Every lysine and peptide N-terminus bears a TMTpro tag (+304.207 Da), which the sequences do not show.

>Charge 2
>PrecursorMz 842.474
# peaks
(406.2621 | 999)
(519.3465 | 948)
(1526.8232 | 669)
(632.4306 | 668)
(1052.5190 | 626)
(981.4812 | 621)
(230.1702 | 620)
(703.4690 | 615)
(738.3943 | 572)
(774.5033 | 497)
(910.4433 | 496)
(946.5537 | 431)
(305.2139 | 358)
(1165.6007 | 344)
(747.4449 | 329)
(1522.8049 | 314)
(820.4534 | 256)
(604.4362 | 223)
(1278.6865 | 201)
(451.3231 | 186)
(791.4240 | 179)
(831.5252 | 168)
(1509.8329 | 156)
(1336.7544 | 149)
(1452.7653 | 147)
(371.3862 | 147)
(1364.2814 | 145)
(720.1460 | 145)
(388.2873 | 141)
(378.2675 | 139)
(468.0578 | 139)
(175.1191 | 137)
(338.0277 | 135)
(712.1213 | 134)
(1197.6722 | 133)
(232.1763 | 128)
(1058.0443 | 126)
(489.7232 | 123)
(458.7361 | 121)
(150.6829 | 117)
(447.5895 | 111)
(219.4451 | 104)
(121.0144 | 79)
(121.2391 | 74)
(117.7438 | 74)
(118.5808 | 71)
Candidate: TLLAAGDKDGD
Estimated confidence: confident, 99%
Other possibilities: none in contention
Modifications: only the fixed ones
Formula: C60[13C]14H124N14[15N]4O25
Monoisotopic mass: 1682.9336 Da
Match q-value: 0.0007
Protein: Parvalbumin alpha (Pvalb, P32848)
Species: Mus musculus
Specificity: one end was not made by the enzyme
Explained peaks:
305.2139,intact tag
378.2675,a1
406.2621,b1
519.3465,b2
604.4362,a3
632.4306,b3
703.4690,b4
738.3943,y4
747.4449,b9^2
774.5033,b5
831.5252,b6
910.4433,y6
946.5537,b7
981.4812,y7
1052.5190,y8
1165.6007,y9
1278.6865,y10

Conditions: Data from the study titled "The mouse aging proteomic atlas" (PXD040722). The analysed material came from Mus musculus. Sample details: strain: C57BL/6J; genotype: wild type; mixed in run: ages 6, 15, 24 and 30 months. enzyme=trypsin. The experiment used Orbitrap Fusion Lumos as its mass spectrometer.